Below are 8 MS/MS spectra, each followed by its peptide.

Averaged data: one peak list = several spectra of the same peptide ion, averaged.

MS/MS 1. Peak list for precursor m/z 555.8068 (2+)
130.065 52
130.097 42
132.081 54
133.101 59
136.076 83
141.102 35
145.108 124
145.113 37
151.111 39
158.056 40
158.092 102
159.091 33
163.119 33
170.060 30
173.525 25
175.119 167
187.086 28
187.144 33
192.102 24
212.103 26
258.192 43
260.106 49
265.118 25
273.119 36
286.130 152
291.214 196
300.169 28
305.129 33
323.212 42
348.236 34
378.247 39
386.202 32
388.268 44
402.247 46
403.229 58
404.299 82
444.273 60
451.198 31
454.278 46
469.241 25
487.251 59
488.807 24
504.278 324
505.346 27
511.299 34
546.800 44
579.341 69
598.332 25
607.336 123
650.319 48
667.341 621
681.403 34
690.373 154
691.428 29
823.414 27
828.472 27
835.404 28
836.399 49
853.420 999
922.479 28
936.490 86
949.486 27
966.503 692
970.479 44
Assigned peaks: 175.119 (y1); 403.229 (y3); 504.278 (y4); 667.341 (y5); 853.420 (y6); 258.192 (b1); 444.273 (b2); 607.336 (b3); 936.490 (b6); 158.092 (y1-NH3); 273.119 (y2-NH3); 386.202 (y3-NH3); 487.251 (y4-NH3); 650.319 (y5-NH3); 835.404 (y6-H2O); 836.399 (y6-NH3); 690.373 (b4-H2O); 579.341 (a3); 546.800 (p-H2O++); 265.118 (internal YT); 451.198 (internal WYT); 136.076 (imm. Y); 159.091 (imm. W); 145.108 (cleaved tag)
Proposed peptide: [iTRAQ4plex]-LWYTLDR (prob. 98%)

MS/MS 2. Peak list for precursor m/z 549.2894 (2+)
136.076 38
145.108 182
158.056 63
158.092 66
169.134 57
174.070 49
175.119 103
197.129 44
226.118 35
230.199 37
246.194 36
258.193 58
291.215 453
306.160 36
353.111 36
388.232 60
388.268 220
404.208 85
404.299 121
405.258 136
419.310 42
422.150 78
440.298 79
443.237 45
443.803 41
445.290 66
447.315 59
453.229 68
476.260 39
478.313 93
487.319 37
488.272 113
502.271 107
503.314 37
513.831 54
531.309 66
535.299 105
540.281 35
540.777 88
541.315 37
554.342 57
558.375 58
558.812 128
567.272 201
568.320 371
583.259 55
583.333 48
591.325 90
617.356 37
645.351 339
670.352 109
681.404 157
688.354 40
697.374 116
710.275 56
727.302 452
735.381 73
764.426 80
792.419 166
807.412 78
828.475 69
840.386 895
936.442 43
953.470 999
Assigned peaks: 175.119 (y1); 306.160 (y2); 453.229 (y3); 567.272 (y4); 727.302 (y5); 840.386 (y6); 258.193 (b1); 531.309 (b3); 645.351 (b4); 792.419 (b5); 158.092 (y1-NH3); 710.275 (y5-NH3); 230.199 (a1); 503.314 (a3); 617.356 (a4); 764.426 (a5); 540.281 (p-H2O++); 540.777 (p-NH3++); 422.150 (internal C[Carbamidomethyl]NF); 145.108 (cleaved tag)
Proposed peptide: [iTRAQ4plex]-LLC[Carbamidomethyl]NFMR (prob. 99%)

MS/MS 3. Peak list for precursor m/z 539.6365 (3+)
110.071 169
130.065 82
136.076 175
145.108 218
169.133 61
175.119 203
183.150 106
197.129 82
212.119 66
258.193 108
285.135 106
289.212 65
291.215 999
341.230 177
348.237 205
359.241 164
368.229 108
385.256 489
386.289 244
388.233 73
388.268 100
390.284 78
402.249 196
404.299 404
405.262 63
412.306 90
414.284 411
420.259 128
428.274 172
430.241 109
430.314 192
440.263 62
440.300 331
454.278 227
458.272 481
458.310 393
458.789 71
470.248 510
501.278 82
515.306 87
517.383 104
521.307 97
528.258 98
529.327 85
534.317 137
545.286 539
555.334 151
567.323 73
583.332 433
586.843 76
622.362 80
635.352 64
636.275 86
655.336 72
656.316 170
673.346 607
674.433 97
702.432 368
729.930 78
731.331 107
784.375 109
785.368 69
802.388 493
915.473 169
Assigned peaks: 175.119 (y1); 385.256 (y3); 545.286 (y4); 673.346 (y5); 802.388 (y6); 915.473 (y7); 258.193 (b1); 359.241 (b2); 458.310 (b3); 702.432 (b5); 368.229 (y3-NH3); 528.258 (y4-NH3); 656.316 (y5-NH3); 784.375 (y6-H2O); 785.368 (y6-NH3); 341.230 (b2-H2O); 440.300 (b3-H2O); 430.314 (a3); 674.433 (a5); 145.108 (cleaved tag)
Proposed peptide: [iTRAQ4plex]-ITVPFLEQC[Carbamidomethyl]PIR (prob. 99%)

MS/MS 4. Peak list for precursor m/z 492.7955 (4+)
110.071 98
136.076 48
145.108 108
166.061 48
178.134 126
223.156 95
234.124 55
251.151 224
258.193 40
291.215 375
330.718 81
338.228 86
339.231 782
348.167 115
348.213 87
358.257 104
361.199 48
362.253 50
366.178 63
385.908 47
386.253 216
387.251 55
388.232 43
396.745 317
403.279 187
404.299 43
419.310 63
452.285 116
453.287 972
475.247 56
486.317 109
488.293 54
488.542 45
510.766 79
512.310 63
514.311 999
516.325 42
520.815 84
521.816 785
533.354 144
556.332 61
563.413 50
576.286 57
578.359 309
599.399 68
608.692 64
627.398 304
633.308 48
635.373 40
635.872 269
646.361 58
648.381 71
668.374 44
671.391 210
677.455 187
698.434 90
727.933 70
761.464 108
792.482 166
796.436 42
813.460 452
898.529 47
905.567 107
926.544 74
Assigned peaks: 291.215 (y1); 563.413 (y2); 677.455 (y3); 339.231 (y3++); 792.482 (y4); 396.745 (y4++); 905.567 (y5); 453.287 (y5++); 521.816 (y6++); 348.213 (y6+++); 578.359 (y7++); 385.908 (y7+++); 635.872 (y8++); 671.391 (y9++); 727.933 (y10++); 258.193 (b1); 386.253 (b3); 514.311 (b4); 627.398 (b5); 698.434 (b6); 813.460 (b7); 926.544 (b8); 646.361 (b11++); 330.718 (y3-NH3++); 388.232 (y4-NH3++); 796.436 (b7-NH3); 358.257 (a3); 486.317 (a4); 599.399 (a5); 488.293 (p-H2O++++); 488.542 (p-NH3++++); 223.156 (internal LH-CO); 251.151 (internal LH); 366.178 (internal DLH); 387.251 (internal NK[iTRAQ4plex]); 110.071 (imm. H); 145.108 (cleaved tag)
Proposed peptide: [iTRAQ4plex]-LGAQLADLHLDNK[iTRAQ4plex]K[iTRAQ4plex] (prob. 99%)

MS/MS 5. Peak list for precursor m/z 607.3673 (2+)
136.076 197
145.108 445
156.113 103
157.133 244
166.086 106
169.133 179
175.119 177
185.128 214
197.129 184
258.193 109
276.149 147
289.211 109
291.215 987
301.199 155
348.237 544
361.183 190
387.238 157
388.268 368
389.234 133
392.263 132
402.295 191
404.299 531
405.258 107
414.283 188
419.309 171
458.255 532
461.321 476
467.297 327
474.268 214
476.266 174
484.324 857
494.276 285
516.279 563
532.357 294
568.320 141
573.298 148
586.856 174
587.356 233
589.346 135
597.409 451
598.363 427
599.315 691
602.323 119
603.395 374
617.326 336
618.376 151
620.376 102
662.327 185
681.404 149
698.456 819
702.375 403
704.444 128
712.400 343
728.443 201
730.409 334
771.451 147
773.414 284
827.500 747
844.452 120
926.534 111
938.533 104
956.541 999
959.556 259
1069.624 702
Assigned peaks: 175.119 (y1); 484.324 (y4); 597.409 (y5); 698.456 (y6); 827.500 (y7); 956.541 (y8); 258.193 (b1); 387.238 (b2); 516.279 (b3); 617.326 (b4); 730.409 (b5); 926.534 (b7); 467.297 (y4-NH3); 938.533 (y8-H2O); 599.315 (b4-H2O); 712.400 (b5-H2O); 598.363 (p-H2O++); 169.133 (internal PV-CO); 197.129 (internal PV); 145.108 (cleaved tag)
Proposed peptide: [iTRAQ4plex]-LEETLPVIR (prob. 99%)

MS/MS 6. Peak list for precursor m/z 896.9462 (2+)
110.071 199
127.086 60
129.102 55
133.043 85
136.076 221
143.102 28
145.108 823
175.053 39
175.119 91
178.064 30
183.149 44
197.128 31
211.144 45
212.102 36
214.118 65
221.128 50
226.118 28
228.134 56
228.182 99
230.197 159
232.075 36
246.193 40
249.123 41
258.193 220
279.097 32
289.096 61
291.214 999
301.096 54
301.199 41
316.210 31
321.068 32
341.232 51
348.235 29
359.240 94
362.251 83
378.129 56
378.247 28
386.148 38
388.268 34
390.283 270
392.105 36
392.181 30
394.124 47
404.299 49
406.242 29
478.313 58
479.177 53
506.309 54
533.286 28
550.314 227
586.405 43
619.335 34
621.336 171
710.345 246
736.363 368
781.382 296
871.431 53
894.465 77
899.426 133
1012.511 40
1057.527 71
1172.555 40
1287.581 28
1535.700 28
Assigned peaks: 291.214 (y1); 390.283 (y2); 550.314 (y3); 710.345 (y4); 781.382 (y5); 894.465 (y6); 1057.527 (y7); 1172.555 (y8); 1287.581 (y9); 1535.700 (y11); 258.193 (b1); 359.240 (b2); 506.309 (b3); 621.336 (b4); 736.363 (b5); 899.426 (b6); 1012.511 (b7); 533.286 (y3-NH3); 341.232 (b2-H2O); 230.197 (a1); 478.313 (a3); 871.431 (a6); 221.128 (internal TF-CO); 232.075 (internal AC[Carbamidomethyl]); 249.123 (internal TF); 279.097 (internal DY); 321.068 (internal C[Carbamidomethyl]C[Carbamidomethyl]); 378.129 (internal FDD); 392.105 (internal AC[Carbamidomethyl]C[Carbamidomethyl]); 392.181 (internal DYI); 394.124 (internal DDY); 479.177 (internal TFDD); 133.043 (imm. C(cam)); 136.076 (imm. Y); 145.108 (cleaved tag)
Proposed peptide: [iTRAQ4plex]-ITFDDYIAC[Carbamidomethyl]C[Carbamidomethyl]VK[iTRAQ4plex] (prob. 99%)

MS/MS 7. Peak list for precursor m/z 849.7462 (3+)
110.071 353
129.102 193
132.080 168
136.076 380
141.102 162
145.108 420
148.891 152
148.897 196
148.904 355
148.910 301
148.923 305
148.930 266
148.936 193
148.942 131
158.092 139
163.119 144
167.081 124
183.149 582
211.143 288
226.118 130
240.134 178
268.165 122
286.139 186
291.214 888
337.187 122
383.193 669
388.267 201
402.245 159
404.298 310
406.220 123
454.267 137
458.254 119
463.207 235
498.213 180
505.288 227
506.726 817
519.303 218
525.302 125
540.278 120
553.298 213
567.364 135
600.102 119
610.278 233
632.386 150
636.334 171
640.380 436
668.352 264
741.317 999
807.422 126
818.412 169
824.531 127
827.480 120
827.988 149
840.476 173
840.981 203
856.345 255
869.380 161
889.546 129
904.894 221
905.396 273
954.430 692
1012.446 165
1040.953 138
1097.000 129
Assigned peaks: 463.207 (y4); 610.278 (y5); 741.317 (y6); 856.345 (y7); 1012.446 (y8); 506.726 (y8++); 869.380 (y14++); 904.894 (y15++); 954.430 (y16++); 1097.000 (y19++); 640.380 (b5); 158.092 (y1-NH3); 498.213 (y8-NH3++); 268.165 (internal PIG); 286.139 (internal IGD); 383.193 (internal PIGD); 553.298 (internal PIGDVA); 136.076 (imm. Y); 145.108 (cleaved tag); 905.396 (y15++ iso1)
Proposed peptide: [iTRAQ4plex]-LPIGDVATQYFADRDMFC[Carbamidomethyl]AGR (prob. 90%)

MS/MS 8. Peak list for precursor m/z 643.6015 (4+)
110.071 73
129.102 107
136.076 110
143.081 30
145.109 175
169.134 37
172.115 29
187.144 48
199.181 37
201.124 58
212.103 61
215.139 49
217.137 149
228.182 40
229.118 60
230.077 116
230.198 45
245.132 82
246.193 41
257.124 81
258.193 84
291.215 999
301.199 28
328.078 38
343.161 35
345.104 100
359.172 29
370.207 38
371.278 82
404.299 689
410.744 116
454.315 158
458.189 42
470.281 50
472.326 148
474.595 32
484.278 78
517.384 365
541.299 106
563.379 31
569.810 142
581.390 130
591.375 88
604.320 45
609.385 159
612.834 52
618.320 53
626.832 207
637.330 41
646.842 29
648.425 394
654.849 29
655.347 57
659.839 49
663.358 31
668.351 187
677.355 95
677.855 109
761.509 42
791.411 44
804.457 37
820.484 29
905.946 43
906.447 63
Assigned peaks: 291.215 (y1); 404.299 (y2); 517.384 (y3); 648.425 (y4); 761.509 (y5); 258.193 (b1); 371.278 (b2); 472.326 (b3); 609.385 (b4); 820.484 (b6); 410.744 (b6++); 484.278 (b7++); 541.299 (b8++); 569.810 (b9++); 626.832 (b10++); 677.355 (b11++); 791.411 (b13++); 905.946 (b15++); 454.315 (b3-H2O); 591.375 (b4-H2O); 618.320 (b10-NH3++); 668.351 (b11-H2O++); 230.198 (a1); 581.390 (a4); 187.144 (internal IT-CO); 201.124 (internal LD-CO); 212.103 (internal PN); 215.139 (internal IT); 217.137 (internal IM-CO); 229.118 (internal LD); 230.077 (internal DN); 245.132 (internal IM); 343.161 (internal LDN); 345.104 (internal DND); 359.172 (internal PNF); 458.189 (internal LDND); 110.071 (imm. H); 145.109 (cleaved tag); 677.855 (b11++ iso1); 906.447 (b15++ iso1)
Proposed peptide: [iTRAQ4plex]-IITHPNFNGNTLDNDIMLIK[iTRAQ4plex] (prob. 99%)

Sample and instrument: Organism of origin: Plasmodium falciparum. Fragmentation by HCD.